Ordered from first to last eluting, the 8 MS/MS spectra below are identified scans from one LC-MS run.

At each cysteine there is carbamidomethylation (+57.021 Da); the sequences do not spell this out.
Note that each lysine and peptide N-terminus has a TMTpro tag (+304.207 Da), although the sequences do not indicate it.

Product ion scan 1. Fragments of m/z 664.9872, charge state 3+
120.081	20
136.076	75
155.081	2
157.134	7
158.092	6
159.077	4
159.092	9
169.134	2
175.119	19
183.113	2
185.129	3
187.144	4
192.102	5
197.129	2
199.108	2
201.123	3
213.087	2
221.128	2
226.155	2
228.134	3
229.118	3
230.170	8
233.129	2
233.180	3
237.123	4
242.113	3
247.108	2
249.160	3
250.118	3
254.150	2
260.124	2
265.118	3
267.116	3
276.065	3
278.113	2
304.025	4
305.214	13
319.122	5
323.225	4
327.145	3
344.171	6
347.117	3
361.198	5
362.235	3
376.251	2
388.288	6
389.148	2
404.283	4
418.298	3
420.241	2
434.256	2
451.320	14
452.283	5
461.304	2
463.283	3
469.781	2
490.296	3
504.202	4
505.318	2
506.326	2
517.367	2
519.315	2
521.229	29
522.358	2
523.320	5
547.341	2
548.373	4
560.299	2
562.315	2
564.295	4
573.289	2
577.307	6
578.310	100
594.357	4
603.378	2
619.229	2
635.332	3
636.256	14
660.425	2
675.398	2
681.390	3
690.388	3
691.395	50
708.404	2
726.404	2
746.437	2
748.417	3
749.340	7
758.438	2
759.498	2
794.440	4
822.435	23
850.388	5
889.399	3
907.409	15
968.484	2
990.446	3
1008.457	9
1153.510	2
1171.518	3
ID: GTDIMYTGTLDCWR - 99%
Peak identities: 136.076 Imm-Y, 158.092 y1-NH3, 159.077 internal TG, 159.092 Imm-W, 175.119 y1, 201.123 internal DI-CO, 229.118 internal DI, 237.123 internal YT-CO, 242.113 internal TGT-H2O, 247.108 internal YT-H2O, 260.124 internal TGT, 265.118 internal YT, 276.065 internal DC, 305.214 whole tag, 319.122 internal CW-CO, 344.171 y2-NH3, 347.117 internal CW, 361.198 y2, 362.235 b1, 389.148 internal LDC, 463.283 b2, 504.202 y3-NH3, 521.229 y3, 560.299 b3-H2O, 578.310 b3, 619.229 y4-NH3, 636.256 y4, 691.395 b4, 749.340 y5, 794.440 a5, 822.435 b5, 850.388 y6, 889.399 y7-H2O, 907.409 y7, 990.446 y8-H2O, 1008.457 y8, 1153.510 y9-H2O, 1171.518 y9

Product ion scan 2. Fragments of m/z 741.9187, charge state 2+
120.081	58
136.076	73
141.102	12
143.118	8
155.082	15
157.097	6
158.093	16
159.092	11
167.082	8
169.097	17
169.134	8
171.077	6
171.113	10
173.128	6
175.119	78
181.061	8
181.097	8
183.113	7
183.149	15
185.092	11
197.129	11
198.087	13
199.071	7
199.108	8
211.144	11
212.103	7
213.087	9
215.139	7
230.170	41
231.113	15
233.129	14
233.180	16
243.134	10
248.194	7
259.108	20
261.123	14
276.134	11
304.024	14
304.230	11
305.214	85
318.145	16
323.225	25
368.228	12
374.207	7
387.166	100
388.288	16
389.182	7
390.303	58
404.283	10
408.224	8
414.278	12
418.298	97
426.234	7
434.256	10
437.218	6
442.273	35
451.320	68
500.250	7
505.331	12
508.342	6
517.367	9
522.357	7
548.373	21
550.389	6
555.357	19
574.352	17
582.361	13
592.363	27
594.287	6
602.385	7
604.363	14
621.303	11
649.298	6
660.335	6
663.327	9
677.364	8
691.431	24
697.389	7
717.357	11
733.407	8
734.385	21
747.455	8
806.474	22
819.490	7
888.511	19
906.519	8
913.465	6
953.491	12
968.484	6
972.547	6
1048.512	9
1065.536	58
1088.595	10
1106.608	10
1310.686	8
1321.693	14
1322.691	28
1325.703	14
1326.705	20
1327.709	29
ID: LPSFGPYLER - 99%
Peak identities: 120.081 Imm-F, 136.076 Imm-Y, 158.093 y1-NH3, 175.119 y1, 305.214 whole tag, 318.145 internal GPY, 374.207 internal PYL, 389.182 internal PSFG, 390.303 a1, 418.298 b1, 602.385 b3, 649.298 internal PSFGPY, 660.335 y5-NH3, 677.364 y5, 717.357 y6-NH3, 733.407 precursor-NH3^2, 734.385 y6, 806.474 b5, 968.484 y8, 1048.512 y9-NH3, 1065.536 y9

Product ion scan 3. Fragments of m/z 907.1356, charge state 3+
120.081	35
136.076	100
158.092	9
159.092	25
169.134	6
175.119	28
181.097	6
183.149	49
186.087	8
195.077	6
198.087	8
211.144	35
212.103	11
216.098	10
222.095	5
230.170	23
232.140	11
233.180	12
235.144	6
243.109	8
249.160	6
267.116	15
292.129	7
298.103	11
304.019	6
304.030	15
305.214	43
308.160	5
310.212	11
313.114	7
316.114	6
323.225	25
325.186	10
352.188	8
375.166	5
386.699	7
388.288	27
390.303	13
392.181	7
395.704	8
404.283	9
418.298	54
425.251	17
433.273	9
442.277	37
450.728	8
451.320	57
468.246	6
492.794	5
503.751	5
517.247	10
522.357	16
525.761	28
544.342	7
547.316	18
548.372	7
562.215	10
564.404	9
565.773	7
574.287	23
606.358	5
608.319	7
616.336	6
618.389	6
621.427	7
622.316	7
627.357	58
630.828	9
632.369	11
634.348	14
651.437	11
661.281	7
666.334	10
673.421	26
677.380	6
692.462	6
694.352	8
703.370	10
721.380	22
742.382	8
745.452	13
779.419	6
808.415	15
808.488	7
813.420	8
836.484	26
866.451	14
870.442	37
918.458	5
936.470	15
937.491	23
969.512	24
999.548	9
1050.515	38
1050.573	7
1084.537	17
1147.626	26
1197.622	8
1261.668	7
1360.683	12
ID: GANSSSQNPLVYLDVGADGQPLGR - 99%
Peak identities: 136.076 Imm-Y, 158.092 y1-NH3, 175.119 y1, 232.140 y2, 305.214 whole tag, 310.212 internal PLV, 325.186 internal NPL, 392.181 internal YLD, 425.251 y4-NH3, 433.273 b2, 442.277 y4, 547.316 b3, 616.336 b4-H2O, 627.357 y6, 634.348 b4, 703.370 b5-H2O, 721.380 b5, 742.382 y7, 808.415 b6, 813.420 y8, 870.442 y9, 918.458 b7-H2O, 936.470 b7, 969.512 y10, 1050.515 b8, 1084.537 y11, 1197.622 y12, 1360.683 y13

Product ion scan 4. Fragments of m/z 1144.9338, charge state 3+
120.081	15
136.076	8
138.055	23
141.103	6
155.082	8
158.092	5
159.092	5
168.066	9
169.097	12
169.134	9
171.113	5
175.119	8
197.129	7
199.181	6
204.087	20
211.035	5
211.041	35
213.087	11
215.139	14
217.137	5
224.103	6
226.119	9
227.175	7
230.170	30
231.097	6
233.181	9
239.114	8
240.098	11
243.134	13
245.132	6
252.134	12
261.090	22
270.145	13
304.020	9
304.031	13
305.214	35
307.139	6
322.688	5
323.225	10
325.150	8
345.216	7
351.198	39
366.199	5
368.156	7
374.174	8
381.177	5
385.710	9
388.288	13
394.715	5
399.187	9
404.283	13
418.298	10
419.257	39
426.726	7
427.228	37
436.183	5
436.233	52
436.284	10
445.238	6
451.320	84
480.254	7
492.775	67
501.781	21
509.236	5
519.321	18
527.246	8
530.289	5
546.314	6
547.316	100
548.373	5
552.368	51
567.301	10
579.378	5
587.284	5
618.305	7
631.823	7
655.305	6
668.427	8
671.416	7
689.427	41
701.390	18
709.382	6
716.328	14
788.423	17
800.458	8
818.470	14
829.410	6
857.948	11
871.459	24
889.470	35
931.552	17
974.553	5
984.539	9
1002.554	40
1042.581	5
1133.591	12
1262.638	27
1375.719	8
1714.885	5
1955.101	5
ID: NQPGSTLMEILETPATEQQELEHTK - 99%
Peak identities: 141.103 internal PA-CO, 155.082 internal PG, 169.097 internal PA, 197.129 internal TL-H2O, 199.181 internal IL-CO, 213.087 internal ET-H2O, 215.139 internal TL, 217.137 internal LM-CO, 226.119 internal QP, 227.175 internal IL, 231.097 internal ET, 239.114 internal HT, 243.134 internal EI, 245.132 internal LM, 252.134 internal TPA-H2O, 261.090 internal ME, 270.145 internal TPA, 305.214 whole tag, 345.216 y3^2, 368.156 internal EHT, 374.174 internal LME, 399.187 internal ETPA, 419.257 b1, 451.320 y1, 509.236 internal ELEH, 519.321 a2, 527.246 internal PATEQ, 530.289 b2-NH3, 547.316 b2, 552.368 y2, 587.284 internal PGSTLM, 655.305 internal PATEQQ, 671.416 y3-H2O, 689.427 y3, 701.390 b4, 788.423 b5, 800.458 y4-H2O, 818.470 y4, 857.948 y12^2, 871.459 b6-H2O, 889.470 b6, 931.552 y5, 974.553 a7, 984.539 b7-H2O, 1002.554 b7, 1042.581 y6-H2O, 1133.591 b8, 1262.638 b9, 1375.719 b10, 1714.885 y12

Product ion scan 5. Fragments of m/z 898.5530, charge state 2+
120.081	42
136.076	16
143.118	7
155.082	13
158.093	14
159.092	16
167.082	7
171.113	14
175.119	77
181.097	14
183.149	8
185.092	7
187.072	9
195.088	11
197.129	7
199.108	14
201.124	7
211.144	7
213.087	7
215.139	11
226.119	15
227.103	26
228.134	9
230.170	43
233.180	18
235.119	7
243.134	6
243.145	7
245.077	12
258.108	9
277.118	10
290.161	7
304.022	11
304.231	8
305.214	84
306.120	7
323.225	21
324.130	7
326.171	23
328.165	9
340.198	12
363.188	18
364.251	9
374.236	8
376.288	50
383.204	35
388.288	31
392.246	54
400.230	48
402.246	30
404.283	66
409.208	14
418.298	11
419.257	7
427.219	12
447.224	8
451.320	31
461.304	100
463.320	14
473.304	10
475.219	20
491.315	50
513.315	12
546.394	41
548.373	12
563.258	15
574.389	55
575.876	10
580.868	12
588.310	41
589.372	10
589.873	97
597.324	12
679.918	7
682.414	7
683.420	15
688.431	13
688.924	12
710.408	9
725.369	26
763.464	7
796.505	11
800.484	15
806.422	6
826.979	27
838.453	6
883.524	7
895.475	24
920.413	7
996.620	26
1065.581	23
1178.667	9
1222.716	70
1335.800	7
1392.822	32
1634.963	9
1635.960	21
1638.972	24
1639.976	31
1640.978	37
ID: VGLPEVTLGILPGAR - 99%
Peak identities: 158.093 y1-NH3, 175.119 y1, 226.119 internal PGA, 305.214 whole tag, 326.171 internal PEV, 376.288 a1, 383.204 y4-NH3, 400.230 y4, 404.283 b1, 427.219 internal PEVT, 461.304 b2, 513.315 y5, 546.394 a3, 574.389 b3, 597.324 internal PEVTLG, 683.420 y7, 796.505 y8, 800.484 b5, 996.620 y10, 1222.716 y12, 1335.800 y13, 1392.822 y14

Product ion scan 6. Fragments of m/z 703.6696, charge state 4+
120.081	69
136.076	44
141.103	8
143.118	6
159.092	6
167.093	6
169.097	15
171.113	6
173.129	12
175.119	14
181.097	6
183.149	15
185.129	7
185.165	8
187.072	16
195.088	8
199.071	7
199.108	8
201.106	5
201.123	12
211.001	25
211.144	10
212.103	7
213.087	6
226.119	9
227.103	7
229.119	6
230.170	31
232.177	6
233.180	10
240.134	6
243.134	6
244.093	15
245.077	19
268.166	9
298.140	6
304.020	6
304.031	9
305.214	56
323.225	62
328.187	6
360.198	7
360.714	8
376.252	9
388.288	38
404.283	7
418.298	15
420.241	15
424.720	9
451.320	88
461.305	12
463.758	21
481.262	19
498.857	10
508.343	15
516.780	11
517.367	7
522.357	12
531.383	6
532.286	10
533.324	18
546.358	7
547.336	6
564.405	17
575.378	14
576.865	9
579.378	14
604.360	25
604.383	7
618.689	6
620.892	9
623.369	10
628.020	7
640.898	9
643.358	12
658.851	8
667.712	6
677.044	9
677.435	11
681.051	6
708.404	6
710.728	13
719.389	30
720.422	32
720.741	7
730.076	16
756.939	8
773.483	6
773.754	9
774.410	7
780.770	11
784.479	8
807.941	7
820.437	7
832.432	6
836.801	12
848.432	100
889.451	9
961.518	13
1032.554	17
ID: DLADELALVDVIEDKLK - 99%
Peak identities: 305.214 whole tag, 328.187 internal LVD, 420.241 b1, 451.320 y1, 498.857 y3^2, 533.324 b2, 564.405 y2, 604.360 b3, 620.892 y5^2, 677.435 y6^2, 719.389 b4, 784.479 y8^2, 820.437 a5, 848.432 b5, 961.518 b6, 1032.554 b7

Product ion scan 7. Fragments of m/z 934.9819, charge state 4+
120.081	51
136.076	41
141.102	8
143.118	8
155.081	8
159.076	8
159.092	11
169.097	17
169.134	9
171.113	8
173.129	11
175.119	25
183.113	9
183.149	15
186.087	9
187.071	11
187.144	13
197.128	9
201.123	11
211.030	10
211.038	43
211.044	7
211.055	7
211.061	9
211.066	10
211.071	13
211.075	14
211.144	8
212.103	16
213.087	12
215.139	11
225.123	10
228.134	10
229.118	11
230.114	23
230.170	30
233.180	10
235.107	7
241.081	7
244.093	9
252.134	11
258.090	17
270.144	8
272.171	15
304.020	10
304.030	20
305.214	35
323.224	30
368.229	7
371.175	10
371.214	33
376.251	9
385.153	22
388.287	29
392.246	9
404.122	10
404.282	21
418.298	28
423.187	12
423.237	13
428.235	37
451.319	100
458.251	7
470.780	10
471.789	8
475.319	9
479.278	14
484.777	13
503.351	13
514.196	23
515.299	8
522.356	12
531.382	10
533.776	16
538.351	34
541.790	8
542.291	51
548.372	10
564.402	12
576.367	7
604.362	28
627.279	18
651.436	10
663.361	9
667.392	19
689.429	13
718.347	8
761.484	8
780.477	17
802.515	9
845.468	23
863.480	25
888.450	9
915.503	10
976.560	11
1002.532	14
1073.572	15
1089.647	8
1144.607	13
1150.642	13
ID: SSPSLSILAGGQCNESVGYFVEPCIIESK - 90%
Peak identities: 120.081 Imm-F, 136.076 Imm-Y, 186.087 internal AGG, 305.214 whole tag, 371.175 internal PCI, 392.246 b1, 404.122 internal CNE, 451.319 y1, 479.278 b2, 538.351 y2, 663.361 b4, 667.392 y3, 780.477 y4, 845.468 b6-H2O, 863.480 b6, 976.560 b7, 1089.647 b8, 1150.642 y7

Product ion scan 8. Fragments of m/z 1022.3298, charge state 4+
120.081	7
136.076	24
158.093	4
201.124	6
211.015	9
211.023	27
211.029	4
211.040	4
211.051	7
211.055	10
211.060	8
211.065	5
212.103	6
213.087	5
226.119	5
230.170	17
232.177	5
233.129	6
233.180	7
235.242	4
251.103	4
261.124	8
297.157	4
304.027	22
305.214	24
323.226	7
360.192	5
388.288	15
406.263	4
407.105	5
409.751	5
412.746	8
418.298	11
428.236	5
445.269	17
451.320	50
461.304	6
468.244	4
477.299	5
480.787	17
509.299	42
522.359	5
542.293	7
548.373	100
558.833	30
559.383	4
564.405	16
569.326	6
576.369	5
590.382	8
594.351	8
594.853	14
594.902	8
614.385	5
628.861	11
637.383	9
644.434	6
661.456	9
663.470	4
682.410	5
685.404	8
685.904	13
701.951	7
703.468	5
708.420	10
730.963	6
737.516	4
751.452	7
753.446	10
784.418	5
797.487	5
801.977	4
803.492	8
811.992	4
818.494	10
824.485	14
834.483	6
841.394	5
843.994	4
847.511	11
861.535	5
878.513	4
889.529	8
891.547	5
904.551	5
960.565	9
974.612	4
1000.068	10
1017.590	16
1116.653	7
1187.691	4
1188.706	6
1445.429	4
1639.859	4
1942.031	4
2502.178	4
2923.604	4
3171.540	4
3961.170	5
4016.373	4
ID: TYLAALETLDNGKPYVISYLVDLDM[Oxidation]VLK - 90%
Peak identities: 136.076 Imm-Y, 305.214 whole tag, 406.263 b1, 451.320 y1, 564.405 y2, 569.326 b2, 663.470 y3, 682.410 b3, 753.446 b4, 824.485 b5, 861.535 y5-CH4SO, 1000.068 b13^2
Apparently also in the isolation window: TALLDAAGVASLLTTAEAVVTEIPK (3+), giving 477.299 b2, 548.373 y2, 590.382 b3, 661.456 y3, 703.468 b4, 818.494 b5, 889.529 b6, 891.547 y5, 960.565 b7, 1017.590 b8, 1116.653 b9, 1187.691 b10

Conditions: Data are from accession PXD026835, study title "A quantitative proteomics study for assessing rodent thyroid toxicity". The analysed material came from Rattus norvegicus. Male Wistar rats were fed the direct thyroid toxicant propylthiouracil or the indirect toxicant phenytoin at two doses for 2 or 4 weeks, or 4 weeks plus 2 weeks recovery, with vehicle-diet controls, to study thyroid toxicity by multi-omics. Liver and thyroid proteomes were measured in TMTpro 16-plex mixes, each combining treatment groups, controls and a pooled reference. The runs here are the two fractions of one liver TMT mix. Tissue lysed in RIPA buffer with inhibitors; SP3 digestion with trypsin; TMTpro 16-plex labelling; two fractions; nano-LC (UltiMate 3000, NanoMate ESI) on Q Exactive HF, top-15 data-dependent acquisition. Experimental condition: strain: Wistar (RjHan:WI), male; material: liver; fraction: 2. The protease used was trypsin. Measured on Q Exactive HF (HCD).